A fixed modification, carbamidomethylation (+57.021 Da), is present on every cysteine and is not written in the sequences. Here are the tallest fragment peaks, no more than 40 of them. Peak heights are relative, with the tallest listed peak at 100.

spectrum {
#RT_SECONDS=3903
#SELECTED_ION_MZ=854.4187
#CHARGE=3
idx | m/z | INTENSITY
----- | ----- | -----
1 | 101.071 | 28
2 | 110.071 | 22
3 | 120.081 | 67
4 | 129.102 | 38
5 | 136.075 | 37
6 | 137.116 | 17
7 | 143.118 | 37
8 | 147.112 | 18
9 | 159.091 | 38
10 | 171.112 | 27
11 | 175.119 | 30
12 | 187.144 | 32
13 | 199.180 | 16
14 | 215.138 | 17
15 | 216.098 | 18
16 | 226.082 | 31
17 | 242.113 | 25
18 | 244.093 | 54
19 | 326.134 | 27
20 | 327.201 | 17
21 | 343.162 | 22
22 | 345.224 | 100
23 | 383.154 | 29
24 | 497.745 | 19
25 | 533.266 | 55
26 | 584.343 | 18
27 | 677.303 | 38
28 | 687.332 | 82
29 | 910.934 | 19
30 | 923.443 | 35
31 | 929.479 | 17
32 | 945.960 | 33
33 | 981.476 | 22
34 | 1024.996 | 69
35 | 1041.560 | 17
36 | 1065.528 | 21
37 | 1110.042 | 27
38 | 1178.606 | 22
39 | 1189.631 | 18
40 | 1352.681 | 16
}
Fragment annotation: 101.071 -> a1; 120.081 -> F immonium; 143.118 -> int(GI-CO); 171.112 -> int(GI); 175.119 -> y1; 216.098 -> a2; 226.082 -> b2-H2O; 244.093 -> b2; 326.134 -> b3-NH3; 343.162 -> b3; 345.224 -> y3; 383.154 -> b4-NH3; 677.303 -> y6; 687.332 -> y12²⁺; 945.960 -> y17²⁺; 981.476 -> y18²⁺; 1024.996 -> y19²⁺; 1110.042 -> y21²⁺
Peptide call: QDVGISAAFLADVRPQTDGCN(deam)GLR
Posterior probability: 90%
Competing matches: n/a
Formula: C107H173N33O38S
Monoisotopic mass: 2560.2340 Da
Matched intensity: 58%
Protein match: General transcription factor IIH subunit 1 (GTF2H1, P32780)
Location: 162-185
Measured neutral mass: 2560.234 Da

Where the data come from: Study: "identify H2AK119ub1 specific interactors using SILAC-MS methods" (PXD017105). The sample material stems from Homo sapiens. Sample details: strain: HEK293T; material: nuclear extract pull-down; extract: mononucleosome pull-down, in-gel digest; bait: H2AK119ub1 mononucleosome and unmodified H2A mononucleosome mixed. The digest was prepared with trypsin. Instrument: Q Exactive, HCD.